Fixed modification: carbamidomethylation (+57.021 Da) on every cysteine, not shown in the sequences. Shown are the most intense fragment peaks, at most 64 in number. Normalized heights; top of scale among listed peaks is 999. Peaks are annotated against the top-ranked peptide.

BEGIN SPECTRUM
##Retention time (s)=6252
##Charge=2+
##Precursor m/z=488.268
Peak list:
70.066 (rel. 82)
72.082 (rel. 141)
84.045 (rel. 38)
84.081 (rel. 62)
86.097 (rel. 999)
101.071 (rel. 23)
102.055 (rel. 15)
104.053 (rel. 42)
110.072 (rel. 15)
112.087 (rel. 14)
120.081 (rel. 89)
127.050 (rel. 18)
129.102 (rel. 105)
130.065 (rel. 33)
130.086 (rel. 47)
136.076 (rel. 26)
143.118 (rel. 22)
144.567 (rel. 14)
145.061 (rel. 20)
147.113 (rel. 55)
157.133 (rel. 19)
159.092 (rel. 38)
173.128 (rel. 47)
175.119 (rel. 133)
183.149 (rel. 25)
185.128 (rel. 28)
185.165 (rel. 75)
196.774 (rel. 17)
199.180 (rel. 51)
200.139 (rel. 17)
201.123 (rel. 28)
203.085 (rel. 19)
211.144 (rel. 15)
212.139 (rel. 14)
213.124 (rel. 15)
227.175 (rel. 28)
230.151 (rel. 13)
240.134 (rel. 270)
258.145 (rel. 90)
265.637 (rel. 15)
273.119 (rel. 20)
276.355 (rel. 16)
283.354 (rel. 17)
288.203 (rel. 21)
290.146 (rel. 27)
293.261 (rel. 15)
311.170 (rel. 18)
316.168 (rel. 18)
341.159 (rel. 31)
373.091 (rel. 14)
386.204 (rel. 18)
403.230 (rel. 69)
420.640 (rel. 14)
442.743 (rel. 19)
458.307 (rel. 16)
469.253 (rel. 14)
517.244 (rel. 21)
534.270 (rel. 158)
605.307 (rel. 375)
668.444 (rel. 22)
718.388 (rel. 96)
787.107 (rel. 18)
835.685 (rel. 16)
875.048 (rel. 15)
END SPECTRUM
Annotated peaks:
imm. L/I 86.097
imm. M 104.053
imm. R-NH3 112.087
b2-H2O 127.050
b2 145.061
int LA-CO 157.133
int SL-CO 173.128
y1 175.119
int LA 185.128
int LL-CO 199.180
int SL 201.123
int AM 203.085
int LL 227.175
a3 230.151
b3-H2O 240.134
b3 258.145
y2-NH3 273.119
y2 290.146
int LAM 316.168
y3-NH3 386.204
y3 403.230
y4-NH3 517.244
y4 534.270
y5 605.307
y6 718.388
Best match: GSLLAMLDR, probability 99%
Calculated monoisotopic mass: 974.5219 Da | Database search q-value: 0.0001 | Protein match: Isoleucine--tRNA ligase, mitochondrial (iars2, A0A8C4GS66) | Taxon: Dicentrarchus labrax

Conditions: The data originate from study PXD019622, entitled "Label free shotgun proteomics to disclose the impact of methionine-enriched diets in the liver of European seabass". Organism of origin: Dicentrarchus labrax. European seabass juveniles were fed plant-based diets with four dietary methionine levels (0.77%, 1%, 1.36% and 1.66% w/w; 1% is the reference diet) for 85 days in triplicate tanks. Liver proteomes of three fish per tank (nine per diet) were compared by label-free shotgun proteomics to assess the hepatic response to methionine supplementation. Conditions of this sample: material: liver; time: 85 days of feeding. Digestion: trypsin. Data acquired on Q Exactive.